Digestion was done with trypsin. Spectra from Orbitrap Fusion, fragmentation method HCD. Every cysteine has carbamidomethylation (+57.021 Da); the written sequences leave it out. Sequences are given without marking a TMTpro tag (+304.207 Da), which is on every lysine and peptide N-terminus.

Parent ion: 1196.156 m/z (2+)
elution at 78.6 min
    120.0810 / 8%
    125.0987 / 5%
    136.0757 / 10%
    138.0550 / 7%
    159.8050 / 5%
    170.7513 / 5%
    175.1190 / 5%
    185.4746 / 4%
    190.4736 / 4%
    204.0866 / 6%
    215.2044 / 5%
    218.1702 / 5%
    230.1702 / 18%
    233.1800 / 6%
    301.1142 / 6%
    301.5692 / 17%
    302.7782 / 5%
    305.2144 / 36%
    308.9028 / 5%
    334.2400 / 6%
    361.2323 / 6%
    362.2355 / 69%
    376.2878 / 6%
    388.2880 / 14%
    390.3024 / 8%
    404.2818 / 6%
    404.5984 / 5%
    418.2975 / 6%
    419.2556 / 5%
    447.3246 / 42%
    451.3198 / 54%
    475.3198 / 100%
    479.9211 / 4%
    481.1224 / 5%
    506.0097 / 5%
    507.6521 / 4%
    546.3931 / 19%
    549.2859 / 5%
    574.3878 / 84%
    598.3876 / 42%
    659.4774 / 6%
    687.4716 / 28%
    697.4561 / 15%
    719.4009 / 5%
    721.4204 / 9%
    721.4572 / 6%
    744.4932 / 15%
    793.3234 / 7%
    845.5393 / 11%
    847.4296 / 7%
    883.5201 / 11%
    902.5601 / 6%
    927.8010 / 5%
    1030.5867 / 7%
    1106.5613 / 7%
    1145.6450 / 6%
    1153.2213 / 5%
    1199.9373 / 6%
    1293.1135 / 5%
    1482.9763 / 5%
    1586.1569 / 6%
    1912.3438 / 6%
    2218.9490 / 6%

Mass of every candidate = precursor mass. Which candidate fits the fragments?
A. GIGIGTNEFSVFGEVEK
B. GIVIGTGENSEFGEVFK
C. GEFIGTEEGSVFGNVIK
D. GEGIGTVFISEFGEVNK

Answer: B (GIVIGTGENSEFGEVFK).

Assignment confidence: 0.99
Fragment annotation: 120.0810 (immonium F), 301.1142 (internal-GEN), 305.2144 (whole tag), 334.2400 (a1), 362.2355 (b1), 447.3246 (a2), 451.3198 (y1), 475.3198 (b2), 546.3931 (a3), 574.3878 (b3), 598.3876 (y2), 659.4774 (a4), 687.4716 (b4), 697.4561 (y3), 744.4932 (b5), 845.5393 (b6), 883.5201 (y5), 902.5601 (b7), 1030.5867 (y6), 1145.6450 (b9)